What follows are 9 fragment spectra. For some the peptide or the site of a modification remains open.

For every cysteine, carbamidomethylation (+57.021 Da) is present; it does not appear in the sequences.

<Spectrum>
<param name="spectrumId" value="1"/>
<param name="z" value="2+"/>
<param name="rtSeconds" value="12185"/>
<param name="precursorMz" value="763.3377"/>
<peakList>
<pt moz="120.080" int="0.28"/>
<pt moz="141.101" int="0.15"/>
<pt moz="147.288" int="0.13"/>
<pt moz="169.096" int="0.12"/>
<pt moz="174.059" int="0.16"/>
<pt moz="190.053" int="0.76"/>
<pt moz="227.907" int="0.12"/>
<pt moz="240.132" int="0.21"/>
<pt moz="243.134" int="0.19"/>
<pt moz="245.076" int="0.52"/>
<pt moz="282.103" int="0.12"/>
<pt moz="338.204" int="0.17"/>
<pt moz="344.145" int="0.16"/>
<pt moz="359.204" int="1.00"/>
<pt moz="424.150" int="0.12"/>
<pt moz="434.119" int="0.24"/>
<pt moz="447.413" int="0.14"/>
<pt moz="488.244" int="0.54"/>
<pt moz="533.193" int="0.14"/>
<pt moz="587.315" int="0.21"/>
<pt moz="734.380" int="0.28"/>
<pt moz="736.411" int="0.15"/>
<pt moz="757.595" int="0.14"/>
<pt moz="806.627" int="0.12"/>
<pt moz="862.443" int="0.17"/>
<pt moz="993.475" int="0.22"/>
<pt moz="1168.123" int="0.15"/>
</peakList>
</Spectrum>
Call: (carb)-M(ox)DQVMQFVEPSR (prob. 0.85) or none of these (prob. 0.15)
Modified residues: carbamylation on the N-terminus and oxidation on M1
Explained intensity: 42%
Observed mass: 1524.661 Da
Stretches of unproven order: M1-V4, P10-R12
Fragment matches:
Imm-F: 120.08
y3: 359.20
y4: 488.24
b4: 533.19
y5: 587.32
y6: 734.38
y7: 862.44
y8: 993.48

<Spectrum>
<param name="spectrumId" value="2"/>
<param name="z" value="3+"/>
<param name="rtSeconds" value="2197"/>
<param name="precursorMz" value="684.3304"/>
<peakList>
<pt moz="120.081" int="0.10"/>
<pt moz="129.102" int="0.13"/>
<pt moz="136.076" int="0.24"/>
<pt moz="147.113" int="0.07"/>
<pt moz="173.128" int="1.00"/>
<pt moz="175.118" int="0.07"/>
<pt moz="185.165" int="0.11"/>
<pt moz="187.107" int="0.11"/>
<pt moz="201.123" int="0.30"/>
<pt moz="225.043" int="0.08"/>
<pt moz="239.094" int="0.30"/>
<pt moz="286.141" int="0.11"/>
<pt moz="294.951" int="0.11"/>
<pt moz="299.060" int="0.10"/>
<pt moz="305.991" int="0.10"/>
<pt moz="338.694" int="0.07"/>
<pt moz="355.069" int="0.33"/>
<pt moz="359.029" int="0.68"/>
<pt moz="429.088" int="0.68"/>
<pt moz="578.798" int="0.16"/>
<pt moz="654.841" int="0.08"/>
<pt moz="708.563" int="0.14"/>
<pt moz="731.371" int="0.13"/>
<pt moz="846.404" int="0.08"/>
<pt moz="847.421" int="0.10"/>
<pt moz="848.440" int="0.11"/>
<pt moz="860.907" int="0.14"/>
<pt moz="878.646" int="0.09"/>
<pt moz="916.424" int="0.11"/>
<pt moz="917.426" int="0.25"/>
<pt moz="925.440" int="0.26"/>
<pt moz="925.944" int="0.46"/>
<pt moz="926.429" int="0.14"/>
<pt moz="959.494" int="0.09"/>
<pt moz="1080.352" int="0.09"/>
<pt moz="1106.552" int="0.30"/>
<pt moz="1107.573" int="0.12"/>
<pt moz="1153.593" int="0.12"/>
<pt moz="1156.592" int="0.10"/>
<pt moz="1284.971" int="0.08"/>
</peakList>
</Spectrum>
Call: TVEEEDQIFLDGQENKR picked at isotope +1 (prob. 0.90)
Modified residues: none
Explained intensity: 40%
Observed mass: 2049.969 Da (M+1 peak)
Stretches of unproven order: T1-V2, E4-I8, G12-K16
Fragment matches:
Imm-F: 120.08
a2: 173.13
y1: 175.12
b2: 201.12
int. LDG: 286.14
y6: 731.37
y7: 846.40
y14++: 860.91
y15-H2O++: 916.42
y15++: 925.44
y15++ isotope: 925.94
y8: 959.49
y9: 1106.55

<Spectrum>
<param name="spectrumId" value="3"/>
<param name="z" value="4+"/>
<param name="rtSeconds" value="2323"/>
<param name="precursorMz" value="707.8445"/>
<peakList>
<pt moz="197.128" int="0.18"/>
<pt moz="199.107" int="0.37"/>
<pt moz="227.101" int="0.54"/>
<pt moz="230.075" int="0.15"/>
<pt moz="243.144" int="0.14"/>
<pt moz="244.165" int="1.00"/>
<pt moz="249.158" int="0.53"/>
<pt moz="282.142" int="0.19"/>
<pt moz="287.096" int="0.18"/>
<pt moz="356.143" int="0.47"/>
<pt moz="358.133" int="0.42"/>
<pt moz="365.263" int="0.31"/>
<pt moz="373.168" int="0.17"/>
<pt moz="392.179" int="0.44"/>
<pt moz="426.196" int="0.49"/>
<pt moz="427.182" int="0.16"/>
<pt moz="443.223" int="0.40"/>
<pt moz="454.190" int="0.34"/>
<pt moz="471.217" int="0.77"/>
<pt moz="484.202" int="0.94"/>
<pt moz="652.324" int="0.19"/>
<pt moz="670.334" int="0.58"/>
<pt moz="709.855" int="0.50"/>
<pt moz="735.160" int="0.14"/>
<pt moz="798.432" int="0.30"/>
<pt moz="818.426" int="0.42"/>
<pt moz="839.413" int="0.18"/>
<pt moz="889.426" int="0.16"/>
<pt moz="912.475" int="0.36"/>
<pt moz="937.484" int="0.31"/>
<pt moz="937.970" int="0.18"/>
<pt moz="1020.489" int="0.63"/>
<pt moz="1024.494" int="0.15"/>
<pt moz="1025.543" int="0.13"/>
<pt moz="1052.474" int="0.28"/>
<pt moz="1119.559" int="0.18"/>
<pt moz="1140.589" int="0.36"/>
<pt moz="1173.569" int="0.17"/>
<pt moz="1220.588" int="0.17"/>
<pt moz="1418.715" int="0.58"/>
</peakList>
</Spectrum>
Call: AGDNIPEEQPVASTPTTVSDGENKKDK picked at isotope +1 (prob. 0.90)
Modified residues: none
Explained intensity: 44%
Observed mass: 2827.349 Da (M+1 peak)
Stretches of unproven order: A1-N4, P6-V11, A12-T14, P15-T17, S19-D20, G21-K27
Fragment matches:
int. GDN: 287.10
int. PEE: 356.14
b4: 358.13
a5: 443.22
b5-NH3: 454.19
b5: 471.22
int. PEEQ: 484.20
y12-H2O++: 652.32
y13++: 709.86
y7: 818.43
y16++: 839.41
y9: 1020.49
y10: 1119.56
y13: 1418.72

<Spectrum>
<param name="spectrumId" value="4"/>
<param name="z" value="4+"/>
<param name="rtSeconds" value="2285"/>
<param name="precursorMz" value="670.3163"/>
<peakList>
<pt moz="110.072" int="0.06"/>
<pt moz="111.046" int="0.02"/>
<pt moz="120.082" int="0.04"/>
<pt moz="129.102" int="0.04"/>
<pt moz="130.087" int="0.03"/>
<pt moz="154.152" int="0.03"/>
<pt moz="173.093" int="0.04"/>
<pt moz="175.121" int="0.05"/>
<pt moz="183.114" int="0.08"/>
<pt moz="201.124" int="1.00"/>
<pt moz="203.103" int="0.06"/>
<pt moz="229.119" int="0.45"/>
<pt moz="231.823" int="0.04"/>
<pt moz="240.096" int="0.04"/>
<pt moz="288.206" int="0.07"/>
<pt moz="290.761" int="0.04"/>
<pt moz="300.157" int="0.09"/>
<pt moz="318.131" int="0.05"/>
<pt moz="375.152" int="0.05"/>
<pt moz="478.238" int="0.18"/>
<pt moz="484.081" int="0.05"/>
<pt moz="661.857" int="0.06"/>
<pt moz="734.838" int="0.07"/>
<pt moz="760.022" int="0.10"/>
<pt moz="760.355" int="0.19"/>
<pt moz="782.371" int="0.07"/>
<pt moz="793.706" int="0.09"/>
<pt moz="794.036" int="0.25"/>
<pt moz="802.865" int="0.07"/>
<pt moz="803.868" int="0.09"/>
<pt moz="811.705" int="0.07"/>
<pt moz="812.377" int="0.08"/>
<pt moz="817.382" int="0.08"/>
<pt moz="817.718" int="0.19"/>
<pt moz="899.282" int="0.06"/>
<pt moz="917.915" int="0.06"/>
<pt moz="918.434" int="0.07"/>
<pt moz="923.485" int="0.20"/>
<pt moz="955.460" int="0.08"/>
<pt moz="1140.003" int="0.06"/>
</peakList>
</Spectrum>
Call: DLATSDIQ(deam)MVHHCTIHGNTEELR (prob. 0.60) or DLATSDIQMVHHCTIHGNTEELR picked at isotope +1 (prob. 0.25) or none of these (prob. 0.15)
The extra dalton could be deamidation or an isotope peak.
Observed mass: 2677.236 Da
Fragment matches under the best match:
Imm-H: 110.07
int. AT: 173.09
y1: 175.12
a2: 201.12
b2: 229.12
y2: 288.21
b3: 300.16
int. ATSD: 375.15
y8++: 478.24
y19+++: 760.02
y19+++ isotope: 760.36
y20+++: 793.71
y20+++ isotope: 794.04
y21+++: 817.38
y21+++ isotope: 817.72
y8: 955.46

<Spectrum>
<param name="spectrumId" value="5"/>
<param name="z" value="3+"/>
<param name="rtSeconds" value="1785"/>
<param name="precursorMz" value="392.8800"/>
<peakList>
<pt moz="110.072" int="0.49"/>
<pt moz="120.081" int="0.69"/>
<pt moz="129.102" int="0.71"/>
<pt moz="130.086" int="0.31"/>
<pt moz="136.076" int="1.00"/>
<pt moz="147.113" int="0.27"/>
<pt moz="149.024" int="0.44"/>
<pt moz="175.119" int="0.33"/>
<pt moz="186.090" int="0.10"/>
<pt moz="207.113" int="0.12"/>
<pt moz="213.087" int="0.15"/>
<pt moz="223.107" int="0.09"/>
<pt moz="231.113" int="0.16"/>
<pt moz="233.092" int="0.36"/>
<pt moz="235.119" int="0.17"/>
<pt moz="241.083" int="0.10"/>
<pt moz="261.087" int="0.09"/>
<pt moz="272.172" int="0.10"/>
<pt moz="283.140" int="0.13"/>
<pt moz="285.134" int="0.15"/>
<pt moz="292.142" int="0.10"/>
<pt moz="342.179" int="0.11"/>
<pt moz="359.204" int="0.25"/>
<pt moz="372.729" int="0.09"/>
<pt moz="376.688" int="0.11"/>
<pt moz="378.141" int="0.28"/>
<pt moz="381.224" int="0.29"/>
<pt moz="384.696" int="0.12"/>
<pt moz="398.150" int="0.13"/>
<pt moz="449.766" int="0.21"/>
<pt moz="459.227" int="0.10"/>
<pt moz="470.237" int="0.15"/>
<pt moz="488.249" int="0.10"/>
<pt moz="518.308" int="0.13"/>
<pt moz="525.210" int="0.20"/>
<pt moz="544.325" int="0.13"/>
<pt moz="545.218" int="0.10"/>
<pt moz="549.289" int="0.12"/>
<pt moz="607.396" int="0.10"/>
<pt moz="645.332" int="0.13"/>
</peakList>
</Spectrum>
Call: YNPGHLLPHK picked at isotope +1 (prob. 0.55) or YN(deam)PGHLLPHK (prob. 0.35)
The extra dalton could be deamidation or an isotope peak.
Observed mass: 1175.618 Da (M+1 peak)
Fragment matches under the best match:
Imm-H: 110.07
y1-H2O: 129.10
y1-NH3: 130.09
Imm-Y: 136.08
y1: 147.11
b2-NH3: 261.09
int. PGH: 292.14
y6++: 372.73
y3: 381.22
y8++: 449.77
int. PGHLL: 518.31
y5: 607.40

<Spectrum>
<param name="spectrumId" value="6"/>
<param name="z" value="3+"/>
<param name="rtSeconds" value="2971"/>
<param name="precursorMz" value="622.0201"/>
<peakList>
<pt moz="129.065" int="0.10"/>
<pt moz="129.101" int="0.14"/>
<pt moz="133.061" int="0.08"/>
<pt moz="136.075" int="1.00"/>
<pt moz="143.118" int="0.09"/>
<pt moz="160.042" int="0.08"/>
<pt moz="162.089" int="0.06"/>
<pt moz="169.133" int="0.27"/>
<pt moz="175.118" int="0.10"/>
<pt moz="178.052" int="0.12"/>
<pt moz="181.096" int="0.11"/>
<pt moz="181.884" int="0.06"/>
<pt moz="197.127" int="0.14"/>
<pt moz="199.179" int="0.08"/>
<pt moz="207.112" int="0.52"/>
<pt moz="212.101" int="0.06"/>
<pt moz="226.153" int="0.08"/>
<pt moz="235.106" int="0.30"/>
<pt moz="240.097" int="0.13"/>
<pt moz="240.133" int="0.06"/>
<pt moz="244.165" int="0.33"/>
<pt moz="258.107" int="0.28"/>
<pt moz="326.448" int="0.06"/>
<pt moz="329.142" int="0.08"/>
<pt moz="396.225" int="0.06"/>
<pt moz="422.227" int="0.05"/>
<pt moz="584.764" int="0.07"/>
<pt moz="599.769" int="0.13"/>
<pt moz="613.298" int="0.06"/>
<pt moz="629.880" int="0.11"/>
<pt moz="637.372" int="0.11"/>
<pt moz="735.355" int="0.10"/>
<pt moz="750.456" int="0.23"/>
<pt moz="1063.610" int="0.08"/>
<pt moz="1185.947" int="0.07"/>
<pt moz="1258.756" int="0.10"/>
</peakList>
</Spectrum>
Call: YAEQLPVAQIIHQKPK picked at isotope +1 (prob. 0.90)
Modified residues: none
Explained intensity: 69%
Observed mass: 1863.038 Da (M+1 peak)
Stretches of unproven order: Y1-A2, E3-L5, P6-I10, H12-K14, P15-K16
Fragment matches:
y1-H2O: 129.10
Imm-Y: 136.08
int. PV-CO: 169.13
int. PV: 197.13
a2: 207.11
y2-H2O: 226.15
b2: 235.11
int. EQ-H2O: 240.10
y2: 244.17
int. EQ: 258.11
int. AEQ: 329.14
y11++: 629.88
y5: 637.37
y6: 750.46
y11: 1258.76

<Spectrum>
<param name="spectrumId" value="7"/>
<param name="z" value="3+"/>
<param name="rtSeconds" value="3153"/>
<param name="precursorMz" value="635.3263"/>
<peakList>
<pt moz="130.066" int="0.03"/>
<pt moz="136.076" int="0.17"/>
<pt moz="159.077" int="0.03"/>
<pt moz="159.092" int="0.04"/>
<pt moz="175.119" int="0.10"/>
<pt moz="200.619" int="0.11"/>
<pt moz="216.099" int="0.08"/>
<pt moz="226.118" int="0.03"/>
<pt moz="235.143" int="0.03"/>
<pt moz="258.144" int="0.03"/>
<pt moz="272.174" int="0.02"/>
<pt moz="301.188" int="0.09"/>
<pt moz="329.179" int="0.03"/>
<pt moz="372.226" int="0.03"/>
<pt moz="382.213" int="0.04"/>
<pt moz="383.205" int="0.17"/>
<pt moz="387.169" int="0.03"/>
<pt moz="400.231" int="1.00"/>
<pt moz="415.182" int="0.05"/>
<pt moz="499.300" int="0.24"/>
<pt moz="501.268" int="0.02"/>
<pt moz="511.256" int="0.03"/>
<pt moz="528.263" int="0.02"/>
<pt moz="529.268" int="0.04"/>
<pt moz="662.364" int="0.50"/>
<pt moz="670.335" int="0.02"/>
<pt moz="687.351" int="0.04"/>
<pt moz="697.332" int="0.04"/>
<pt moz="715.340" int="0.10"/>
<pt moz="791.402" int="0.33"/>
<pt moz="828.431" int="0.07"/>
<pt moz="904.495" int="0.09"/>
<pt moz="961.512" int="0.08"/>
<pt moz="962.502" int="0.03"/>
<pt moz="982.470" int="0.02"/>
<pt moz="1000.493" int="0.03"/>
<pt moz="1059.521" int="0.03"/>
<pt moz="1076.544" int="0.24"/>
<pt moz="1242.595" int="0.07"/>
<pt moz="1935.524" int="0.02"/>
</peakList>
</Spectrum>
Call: TGGIAEWLN(deam)GLEYVPQR (prob. 0.99)
Modified residues: deamidation on N9
Explained intensity: 93%
Observed mass: 1902.957 Da
Stretches of unproven order: T1-G2, A5-E6, P15-Q16
Fragment matches:
Imm-Y: 136.08
b2: 159.08
Imm-W: 159.09
y1: 175.12
y3++: 200.62
b3: 216.10
int. PQ: 226.12
a4: 301.19
b4: 329.18
b5-H2O: 382.21
y3-NH3: 383.21
int. AEW: 387.17
y3: 400.23
int. N(deam)GLE: 415.18
y4: 499.30
a6: 501.27
b6-H2O: 511.26
b6: 529.27
y5: 662.36
a7: 687.35
b7-H2O: 697.33
b7: 715.34
y6: 791.40
b8: 828.43
y7: 904.50
y8: 961.51
b10-H2O: 982.47
y9-NH3: 1059.52
y9: 1076.54
b12: 1242.60

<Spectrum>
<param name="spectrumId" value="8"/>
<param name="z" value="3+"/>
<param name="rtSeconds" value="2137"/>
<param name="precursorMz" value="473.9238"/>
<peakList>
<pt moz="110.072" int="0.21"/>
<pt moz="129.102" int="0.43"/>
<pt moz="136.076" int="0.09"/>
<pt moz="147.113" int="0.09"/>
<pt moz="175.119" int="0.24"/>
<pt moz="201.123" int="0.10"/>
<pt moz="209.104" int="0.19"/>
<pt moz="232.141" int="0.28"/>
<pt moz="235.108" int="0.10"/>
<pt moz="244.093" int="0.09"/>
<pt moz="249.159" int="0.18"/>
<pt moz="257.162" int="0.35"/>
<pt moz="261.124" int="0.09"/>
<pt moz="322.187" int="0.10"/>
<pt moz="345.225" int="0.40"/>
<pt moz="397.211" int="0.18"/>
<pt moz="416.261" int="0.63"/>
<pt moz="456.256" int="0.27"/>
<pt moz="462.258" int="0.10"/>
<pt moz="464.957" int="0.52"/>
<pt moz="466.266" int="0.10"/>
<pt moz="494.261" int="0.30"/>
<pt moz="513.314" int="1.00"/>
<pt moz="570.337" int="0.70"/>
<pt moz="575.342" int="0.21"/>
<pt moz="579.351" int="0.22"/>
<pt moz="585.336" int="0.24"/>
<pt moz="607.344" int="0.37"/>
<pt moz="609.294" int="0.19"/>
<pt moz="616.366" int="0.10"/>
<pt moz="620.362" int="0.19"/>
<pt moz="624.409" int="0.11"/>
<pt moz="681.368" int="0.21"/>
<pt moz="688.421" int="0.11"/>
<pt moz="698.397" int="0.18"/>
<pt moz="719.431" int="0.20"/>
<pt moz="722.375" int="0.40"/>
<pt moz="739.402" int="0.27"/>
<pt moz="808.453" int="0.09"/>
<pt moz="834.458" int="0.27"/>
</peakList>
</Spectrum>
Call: IPEGPIDQGPAIGR (prob. 0.99)
Modified residues: none
Explained intensity: 56%
Observed mass: 1418.750 Da
Stretches of unproven order: I1-G4
Fragment matches:
y1: 175.12
y2: 232.14
int. DQ: 244.09
y5++: 257.16
y3: 345.23
b4: 397.21
y4: 416.26
a5: 466.27
b5: 494.26
y5: 513.31
y6: 570.34
a6: 579.35
b6: 607.34
y7-NH3: 681.37
y7: 698.40
b7: 722.38

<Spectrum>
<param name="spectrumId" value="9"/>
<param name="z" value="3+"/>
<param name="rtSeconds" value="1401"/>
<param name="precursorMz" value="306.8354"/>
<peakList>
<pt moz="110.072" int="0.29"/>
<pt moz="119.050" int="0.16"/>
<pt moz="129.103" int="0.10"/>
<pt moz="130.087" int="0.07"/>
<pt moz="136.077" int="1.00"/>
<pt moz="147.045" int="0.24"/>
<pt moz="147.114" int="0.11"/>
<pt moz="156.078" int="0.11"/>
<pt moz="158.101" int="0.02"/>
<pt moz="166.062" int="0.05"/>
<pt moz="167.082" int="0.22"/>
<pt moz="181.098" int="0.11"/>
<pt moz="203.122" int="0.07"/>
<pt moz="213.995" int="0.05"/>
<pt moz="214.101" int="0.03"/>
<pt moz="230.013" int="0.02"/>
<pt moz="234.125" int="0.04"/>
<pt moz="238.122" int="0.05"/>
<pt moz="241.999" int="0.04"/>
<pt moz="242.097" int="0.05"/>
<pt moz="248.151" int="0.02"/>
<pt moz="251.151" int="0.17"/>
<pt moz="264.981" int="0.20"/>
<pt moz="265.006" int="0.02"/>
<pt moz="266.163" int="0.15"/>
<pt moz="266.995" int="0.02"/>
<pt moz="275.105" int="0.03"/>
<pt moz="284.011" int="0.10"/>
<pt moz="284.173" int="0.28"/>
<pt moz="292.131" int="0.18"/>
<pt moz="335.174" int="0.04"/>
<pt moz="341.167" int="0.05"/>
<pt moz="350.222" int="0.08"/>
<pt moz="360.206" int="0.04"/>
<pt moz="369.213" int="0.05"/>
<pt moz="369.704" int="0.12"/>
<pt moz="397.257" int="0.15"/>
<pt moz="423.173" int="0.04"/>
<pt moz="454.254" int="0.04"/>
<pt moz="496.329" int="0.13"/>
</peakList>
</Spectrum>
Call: YQMVIHK (prob. 0.99)
Modified residues: none
Explained intensity: 62%
Observed mass: 917.484 Da
Stretches of unproven order: Y1-Q2
Fragment matches:
Imm-H: 110.07
y1-H2O: 129.10
y1-NH3: 130.09
Imm-Y: 136.08
y1: 147.11
int. IH: 251.15
y2-H2O: 266.16
b2-NH3: 275.11
y2: 284.17
b2: 292.13
int. VIH: 350.22
y6-NH3++: 369.70
y3: 397.26
b3: 423.17
y4: 496.33

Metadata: Sampled organism(s): Homo sapiens. Protease used: trypsin. Fragmentation technique: HCD.